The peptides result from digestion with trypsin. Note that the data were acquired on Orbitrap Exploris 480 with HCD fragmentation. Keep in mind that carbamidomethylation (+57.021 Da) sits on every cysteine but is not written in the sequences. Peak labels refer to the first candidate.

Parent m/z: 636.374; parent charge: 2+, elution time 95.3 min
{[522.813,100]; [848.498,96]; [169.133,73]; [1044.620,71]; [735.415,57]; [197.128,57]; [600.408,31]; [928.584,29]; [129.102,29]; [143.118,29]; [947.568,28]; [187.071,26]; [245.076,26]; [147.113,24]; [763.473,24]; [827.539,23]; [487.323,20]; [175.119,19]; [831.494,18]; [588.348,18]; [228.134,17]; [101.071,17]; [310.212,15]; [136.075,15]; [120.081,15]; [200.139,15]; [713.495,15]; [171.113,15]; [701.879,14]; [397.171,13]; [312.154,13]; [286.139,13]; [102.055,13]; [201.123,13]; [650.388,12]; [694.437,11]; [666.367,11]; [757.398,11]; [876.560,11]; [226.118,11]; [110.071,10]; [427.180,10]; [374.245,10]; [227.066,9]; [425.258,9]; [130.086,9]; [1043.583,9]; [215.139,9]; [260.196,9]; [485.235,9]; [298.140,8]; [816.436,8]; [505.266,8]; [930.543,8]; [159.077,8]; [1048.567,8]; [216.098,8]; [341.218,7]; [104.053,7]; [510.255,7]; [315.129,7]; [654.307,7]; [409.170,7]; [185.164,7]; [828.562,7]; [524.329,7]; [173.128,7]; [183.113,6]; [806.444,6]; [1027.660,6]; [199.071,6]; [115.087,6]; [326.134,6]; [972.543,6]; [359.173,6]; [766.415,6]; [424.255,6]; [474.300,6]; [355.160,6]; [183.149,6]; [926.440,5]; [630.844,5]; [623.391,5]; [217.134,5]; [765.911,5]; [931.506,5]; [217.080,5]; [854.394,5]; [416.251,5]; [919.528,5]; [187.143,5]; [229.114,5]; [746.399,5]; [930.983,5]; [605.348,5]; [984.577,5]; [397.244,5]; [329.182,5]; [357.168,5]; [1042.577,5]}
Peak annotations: y1 +R (175.119); y4 +SIV (474.300); y5 +N (588.348); y6 +F (735.415); y7 +L (848.498); y8 +V (947.568); y9 +P (1044.620); y9++ (522.813); b3 +GGI (228.134); b5 +PV (424.255); y8-NH3 (930.543); a3 (200.139); int(IPV) (310.212); immonium F (120.081)
Peptide matches:
1. GGIPVLFNSIVR (prob. 99%)
PTMs: none | Matched intensity: 32% | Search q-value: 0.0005 | Order taken from the database: G1-I3, S9-V11
Apparently also in the isolation window: EDVTNIILNLK, 2+, precursor 636.37. Ions: y1 (147.113); b2 (245.076); y2 (260.196); y4 (487.323); y5 (600.408); y6 (713.495); y7 (827.539); y8 (928.584)